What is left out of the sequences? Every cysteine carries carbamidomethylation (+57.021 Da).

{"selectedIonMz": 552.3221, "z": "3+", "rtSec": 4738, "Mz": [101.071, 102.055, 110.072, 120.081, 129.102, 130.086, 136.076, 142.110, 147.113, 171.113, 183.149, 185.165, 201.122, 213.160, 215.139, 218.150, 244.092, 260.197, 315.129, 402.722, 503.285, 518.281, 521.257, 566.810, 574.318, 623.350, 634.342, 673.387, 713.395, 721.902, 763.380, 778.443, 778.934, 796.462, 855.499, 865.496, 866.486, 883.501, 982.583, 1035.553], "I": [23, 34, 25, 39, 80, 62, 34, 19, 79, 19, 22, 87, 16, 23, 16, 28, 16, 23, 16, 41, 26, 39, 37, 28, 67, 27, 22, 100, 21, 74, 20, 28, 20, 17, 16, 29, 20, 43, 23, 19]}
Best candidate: VIERLGQSVVADQLK
Estimated probability: 0.99
PTMs: none | Calculated mass: 1653.9414 Da | Intensity explained: 64% | Protein's organism: Homo sapiens | Measured neutral mass: 1653.944 Da | Order taken from the database: E3-Q7, D12-Q13
Interpreted peaks:
673.387,y6
185.165,a2
129.102,y1-H2O
147.113,y1
721.902,y13^2
574.318,y5
130.086,y1-NH3
883.501,b8
102.055,immonium E
865.496,b8-H2O
778.443,y14^2
503.285,y4
101.071,immonium Q
260.197,y2
213.160,b2
713.395,y13-NH3^2
171.113,int. LG
796.462,b7
855.499,a8
244.092,int. DQ
315.129,int. ADQ

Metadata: Sample organism: Homo sapiens. The sample: method: Q Exactive, LC-MS/MS. Digestion protease: trypsin. Precursor fragmentation: HCD.